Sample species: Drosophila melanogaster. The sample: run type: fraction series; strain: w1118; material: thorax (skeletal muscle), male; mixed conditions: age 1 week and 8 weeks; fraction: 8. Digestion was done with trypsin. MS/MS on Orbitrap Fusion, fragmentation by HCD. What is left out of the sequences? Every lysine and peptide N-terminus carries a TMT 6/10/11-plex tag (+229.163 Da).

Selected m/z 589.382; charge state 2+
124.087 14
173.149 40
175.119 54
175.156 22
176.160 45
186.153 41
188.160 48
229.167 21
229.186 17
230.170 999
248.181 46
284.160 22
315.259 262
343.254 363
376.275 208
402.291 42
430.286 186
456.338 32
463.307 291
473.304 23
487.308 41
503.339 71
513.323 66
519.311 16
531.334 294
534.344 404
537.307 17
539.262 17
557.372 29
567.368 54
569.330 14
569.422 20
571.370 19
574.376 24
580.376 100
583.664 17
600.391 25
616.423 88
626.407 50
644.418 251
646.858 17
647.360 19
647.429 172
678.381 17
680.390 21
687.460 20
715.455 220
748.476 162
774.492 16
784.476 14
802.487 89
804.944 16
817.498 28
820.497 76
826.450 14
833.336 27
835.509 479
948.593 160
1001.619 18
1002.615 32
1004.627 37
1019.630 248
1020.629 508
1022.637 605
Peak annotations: y1 at 376.28 | y2 at 463.31 | y3 at 534.34 | y4 at 647.43 | y5 at 748.48 | y6 at 835.51 | b1 at 343.25 | b2 at 430.29 | b3 at 531.33 | b4 at 644.42 | b5 at 715.46 | b6 at 802.49 | y6-H2O at 817.50 | b3-H2O at 513.32 | b4-H2O at 626.41 | b6-H2O at 784.48 | a1 at 315.26 | a2 at 402.29 | a3 at 503.34 | a4 at 616.42 | a5 at 687.46 | a6 at 774.49 | prec-H2O 2+ at 580.38 | intact tag at 230.17
Best hit: LSTIASK, 0.99
Molecular formula: C47[13C]8H98N10[15N]2O15 | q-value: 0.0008 | Protein: Presequence protease, mitochondrial (CG3107, Q9V9E3) | Precursor neutral mass: 1176.749 Da | Residues whose order the peaks leave open: none